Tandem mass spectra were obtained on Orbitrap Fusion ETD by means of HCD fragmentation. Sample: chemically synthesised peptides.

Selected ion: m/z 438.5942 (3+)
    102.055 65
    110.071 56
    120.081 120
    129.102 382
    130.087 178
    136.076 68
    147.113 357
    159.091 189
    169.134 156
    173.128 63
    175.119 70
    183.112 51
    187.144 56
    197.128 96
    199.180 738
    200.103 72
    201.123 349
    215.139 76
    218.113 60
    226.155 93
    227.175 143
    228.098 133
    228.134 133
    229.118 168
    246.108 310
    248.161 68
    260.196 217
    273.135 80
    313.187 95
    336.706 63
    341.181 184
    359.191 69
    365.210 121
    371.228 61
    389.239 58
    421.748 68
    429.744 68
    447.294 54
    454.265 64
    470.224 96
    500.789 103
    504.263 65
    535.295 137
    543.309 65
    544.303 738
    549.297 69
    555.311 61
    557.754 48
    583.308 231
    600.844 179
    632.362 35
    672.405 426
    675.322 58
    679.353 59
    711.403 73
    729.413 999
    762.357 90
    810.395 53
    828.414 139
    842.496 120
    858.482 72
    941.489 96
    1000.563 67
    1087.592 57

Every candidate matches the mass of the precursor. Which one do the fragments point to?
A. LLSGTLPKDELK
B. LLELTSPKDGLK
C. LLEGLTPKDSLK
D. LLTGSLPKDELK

Pick A, LLSGTLPKDELK.

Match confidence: 0.99
Fragment assignments: 147.113 [y1] | 260.196 [y2] | 389.239 [y3] | 504.263 [y4] | 632.362 [y5] | 729.413 [y6] | 365.210 [y6 2+] | 842.496 [y7] | 421.748 [y7 2+] | 1000.563 [y9] | 500.789 [y9 2+] | 1087.592 [y10] | 544.303 [y10 2+] | 600.844 [y11 2+] | 227.175 [b2] | 371.228 [b4] | 129.102 [y1-H2O] | 130.087 [y1-NH3] | 711.403 [y6-H2O] | 535.295 [y10-H2O 2+] | 454.265 [b5-H2O] | 199.180 [a2] | 173.128 [int. LS-CO] | 183.112 [int. LS-H2O] | 187.144 [int. TL-CO] | 197.128 [int. TL-H2O] | 201.123 [int. LS] | 215.139 [int. TL] | 226.155 [int. PK] | 228.098 [int. SGT-H2O] | 246.108 [int. SGT] | 341.181 [int. PKD] | 359.191 [int. LSGT] | 470.224 [int. PKDE] | 583.308 [int. PKDEL] | 102.055 [Imm-E]